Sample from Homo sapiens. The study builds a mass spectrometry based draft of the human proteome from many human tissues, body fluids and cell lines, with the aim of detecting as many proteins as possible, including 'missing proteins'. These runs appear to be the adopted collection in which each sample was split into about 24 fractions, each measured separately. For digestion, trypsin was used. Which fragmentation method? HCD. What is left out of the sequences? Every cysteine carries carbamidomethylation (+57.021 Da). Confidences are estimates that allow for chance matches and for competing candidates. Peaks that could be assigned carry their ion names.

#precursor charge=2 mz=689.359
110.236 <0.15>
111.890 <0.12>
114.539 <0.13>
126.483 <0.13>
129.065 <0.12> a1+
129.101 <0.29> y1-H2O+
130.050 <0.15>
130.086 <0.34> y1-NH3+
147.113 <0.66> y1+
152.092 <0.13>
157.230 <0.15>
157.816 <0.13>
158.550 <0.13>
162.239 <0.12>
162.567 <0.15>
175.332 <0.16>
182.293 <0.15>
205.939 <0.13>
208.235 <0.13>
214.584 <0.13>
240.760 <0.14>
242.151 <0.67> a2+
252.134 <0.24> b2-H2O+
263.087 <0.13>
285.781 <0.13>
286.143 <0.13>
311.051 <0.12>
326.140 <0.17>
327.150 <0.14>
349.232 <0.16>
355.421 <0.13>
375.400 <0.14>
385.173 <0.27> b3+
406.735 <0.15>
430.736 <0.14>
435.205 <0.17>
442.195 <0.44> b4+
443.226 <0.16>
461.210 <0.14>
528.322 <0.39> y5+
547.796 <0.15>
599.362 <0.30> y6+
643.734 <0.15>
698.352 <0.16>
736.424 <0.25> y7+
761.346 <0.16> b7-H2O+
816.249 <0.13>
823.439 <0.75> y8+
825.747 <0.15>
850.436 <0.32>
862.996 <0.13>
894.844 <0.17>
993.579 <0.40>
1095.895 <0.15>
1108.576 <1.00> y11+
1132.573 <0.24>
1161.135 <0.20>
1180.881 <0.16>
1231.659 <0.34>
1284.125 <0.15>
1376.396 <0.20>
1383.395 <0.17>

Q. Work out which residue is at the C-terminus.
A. Lysine, i.e. K.

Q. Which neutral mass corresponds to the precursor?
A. The m/z less the proton mass (1.00728), all multiplied by 2, is 1376.703 Da.

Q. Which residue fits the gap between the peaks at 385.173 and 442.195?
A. Measured gap 57.022 versus residue mass 57.021: a match to glycine (G).

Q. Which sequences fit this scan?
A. [Acetyl]-NLDGISHAPNAVK, probability 99%

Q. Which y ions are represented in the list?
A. y1, y5, y6, y7, y8 and y11.

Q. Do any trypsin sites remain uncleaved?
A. Zero missed sites.

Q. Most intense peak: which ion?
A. It is y11+ at m/z 1108.576: the last 11 residues (DGISHAPNAVK), charge 1+.